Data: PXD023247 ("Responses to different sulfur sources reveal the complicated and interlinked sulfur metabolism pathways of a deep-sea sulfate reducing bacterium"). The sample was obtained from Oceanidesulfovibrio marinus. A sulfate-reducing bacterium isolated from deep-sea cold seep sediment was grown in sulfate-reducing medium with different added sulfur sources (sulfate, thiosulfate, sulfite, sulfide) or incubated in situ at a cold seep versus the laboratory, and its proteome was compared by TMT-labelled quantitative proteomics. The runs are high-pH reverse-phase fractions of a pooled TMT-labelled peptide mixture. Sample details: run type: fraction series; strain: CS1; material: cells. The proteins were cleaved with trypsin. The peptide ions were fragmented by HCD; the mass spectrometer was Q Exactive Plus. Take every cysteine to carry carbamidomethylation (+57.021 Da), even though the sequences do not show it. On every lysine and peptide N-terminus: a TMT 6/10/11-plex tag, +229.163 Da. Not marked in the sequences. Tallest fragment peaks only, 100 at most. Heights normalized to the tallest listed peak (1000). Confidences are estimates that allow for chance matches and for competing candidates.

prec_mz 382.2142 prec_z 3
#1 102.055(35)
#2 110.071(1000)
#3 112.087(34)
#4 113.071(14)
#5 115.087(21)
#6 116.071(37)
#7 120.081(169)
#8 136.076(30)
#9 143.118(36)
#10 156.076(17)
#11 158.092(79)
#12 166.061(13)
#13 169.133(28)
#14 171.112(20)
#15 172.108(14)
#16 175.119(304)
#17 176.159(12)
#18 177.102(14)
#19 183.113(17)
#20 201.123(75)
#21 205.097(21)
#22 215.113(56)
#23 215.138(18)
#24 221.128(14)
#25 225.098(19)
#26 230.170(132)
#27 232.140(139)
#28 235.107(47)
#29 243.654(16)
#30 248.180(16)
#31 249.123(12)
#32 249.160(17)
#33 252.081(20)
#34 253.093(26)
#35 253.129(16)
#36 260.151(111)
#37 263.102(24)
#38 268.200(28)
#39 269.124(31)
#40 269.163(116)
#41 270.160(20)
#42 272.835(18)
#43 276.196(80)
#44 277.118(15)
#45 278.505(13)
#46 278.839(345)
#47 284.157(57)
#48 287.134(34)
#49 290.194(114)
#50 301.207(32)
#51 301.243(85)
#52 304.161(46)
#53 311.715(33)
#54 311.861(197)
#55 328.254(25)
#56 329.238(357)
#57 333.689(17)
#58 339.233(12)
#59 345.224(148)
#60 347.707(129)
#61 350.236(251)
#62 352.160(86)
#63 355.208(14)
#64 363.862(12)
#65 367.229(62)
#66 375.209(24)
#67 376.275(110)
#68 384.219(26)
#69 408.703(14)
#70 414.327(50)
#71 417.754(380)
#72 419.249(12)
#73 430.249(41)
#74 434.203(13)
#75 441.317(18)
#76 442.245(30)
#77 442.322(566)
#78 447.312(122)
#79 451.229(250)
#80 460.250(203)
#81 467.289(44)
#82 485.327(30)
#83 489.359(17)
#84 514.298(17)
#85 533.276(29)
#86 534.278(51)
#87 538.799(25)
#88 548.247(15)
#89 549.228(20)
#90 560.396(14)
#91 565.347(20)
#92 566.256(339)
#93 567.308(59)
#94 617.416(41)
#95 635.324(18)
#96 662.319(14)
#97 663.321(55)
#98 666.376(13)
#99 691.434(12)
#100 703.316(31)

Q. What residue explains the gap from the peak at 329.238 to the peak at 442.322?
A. That is a gap of 113.084, so it matches leucine or isoleucine (L/I) (residue mass 113.084).

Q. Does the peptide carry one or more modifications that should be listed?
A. Nope.

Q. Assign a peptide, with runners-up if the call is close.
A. VLHDFER - 0.99

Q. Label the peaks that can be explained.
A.
* 102.06 = immonium E
* 110.07 = immonium H
* 112.09 = immonium R-17
* 120.08 = immonium F
* 158.09 = y1-17
* 175.12 = y1
* 225.10 = int HD-28
* 230.17 = tag ion
* 235.11 = int DF-28
* 249.12 = int FE-28
* 253.09 = int HD
* 263.10 = int DF
* 277.12 = int FE
* 287.13 = y2-17
* 290.19 = b3(2+)
* 301.24 = a1
* 304.16 = y2
* 329.24 = b1
* 347.71 = b4(2+)
* 352.16 = y5(2+)
* 408.70 = y6(2+)
* 414.33 = a2
* 434.20 = y3-17
* 442.32 = b2
* 451.23 = y3
* 548.25 = y4-18
* 549.23 = y4-17
* 566.26 = y4
* 703.32 = y5

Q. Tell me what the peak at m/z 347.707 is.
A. The annotation at m/z 347.707 is b4(2+), which stands for the first 4 residues (VLHD), charge 2+.